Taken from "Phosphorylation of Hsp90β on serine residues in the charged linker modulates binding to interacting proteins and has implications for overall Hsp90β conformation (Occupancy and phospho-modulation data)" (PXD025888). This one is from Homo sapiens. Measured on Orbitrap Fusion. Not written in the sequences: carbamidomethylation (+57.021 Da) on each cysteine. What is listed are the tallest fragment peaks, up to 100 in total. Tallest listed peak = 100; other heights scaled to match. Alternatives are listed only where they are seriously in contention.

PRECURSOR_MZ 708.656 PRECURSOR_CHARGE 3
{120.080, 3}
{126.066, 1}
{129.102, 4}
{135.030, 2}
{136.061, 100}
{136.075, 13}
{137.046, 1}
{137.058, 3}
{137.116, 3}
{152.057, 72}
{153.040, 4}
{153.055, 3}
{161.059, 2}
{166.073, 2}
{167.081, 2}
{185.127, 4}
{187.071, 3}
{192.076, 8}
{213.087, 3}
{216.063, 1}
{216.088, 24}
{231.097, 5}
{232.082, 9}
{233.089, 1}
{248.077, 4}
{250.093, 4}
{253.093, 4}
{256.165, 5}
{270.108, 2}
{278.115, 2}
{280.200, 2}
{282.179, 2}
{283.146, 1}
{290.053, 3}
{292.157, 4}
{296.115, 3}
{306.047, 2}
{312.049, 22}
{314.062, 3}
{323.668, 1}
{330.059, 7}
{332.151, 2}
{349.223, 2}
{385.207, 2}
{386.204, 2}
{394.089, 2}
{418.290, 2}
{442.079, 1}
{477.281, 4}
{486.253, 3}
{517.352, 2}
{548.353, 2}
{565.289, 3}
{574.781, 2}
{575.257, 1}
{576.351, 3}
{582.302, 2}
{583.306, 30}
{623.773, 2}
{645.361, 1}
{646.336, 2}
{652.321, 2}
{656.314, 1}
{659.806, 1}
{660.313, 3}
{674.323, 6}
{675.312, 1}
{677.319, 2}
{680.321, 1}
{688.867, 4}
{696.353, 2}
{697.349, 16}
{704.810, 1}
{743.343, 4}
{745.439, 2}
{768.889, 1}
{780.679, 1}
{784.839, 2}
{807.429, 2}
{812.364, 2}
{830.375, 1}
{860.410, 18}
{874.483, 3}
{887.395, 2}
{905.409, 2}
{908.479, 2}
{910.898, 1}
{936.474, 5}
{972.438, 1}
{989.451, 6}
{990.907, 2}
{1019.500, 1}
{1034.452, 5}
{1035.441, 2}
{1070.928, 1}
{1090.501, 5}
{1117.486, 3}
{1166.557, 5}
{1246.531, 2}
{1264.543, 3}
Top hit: R(+10)IS(ph)QVSSGETEYNPTEAR(+10) (99%)
Modifications: a heavy SILAC label on R1, phosphorylation on S3 and a heavy SILAC label on R18
Intensity explained: 31%
Source protein: Neurobeachin-like protein 2 (NBEAL2, Q6ZNJ1)
Position in protein: 2737-2754
Observed mass: 2122.946 Da
Fragment assignments: imm Y (136.08); y1 (185.13); y2 (256.17); b2 (280.20); y5^2+ (292.16); b3-98 (349.22); y3 (385.21); b4-98 (477.28); y4 (486.25); b4 (575.26); b5-98 (576.35); y5 (583.31); b11-18^2+ (623.77); a5 (646.34); b5-18 (656.31); b5 (674.32); y6-17 (680.32); y6 (697.35); b6-18 (743.34); b8-98 (807.43); b7-18 (830.38); y7 (860.41); b8-18 (887.40); b8 (905.41); b9-98 (936.47); y8 (989.45); b9 (1034.45); b9 iso1 (1035.44); y9 (1090.50); b10-18 (1117.49); b11-98 (1166.56); b11-18 (1246.53); b11 (1264.54)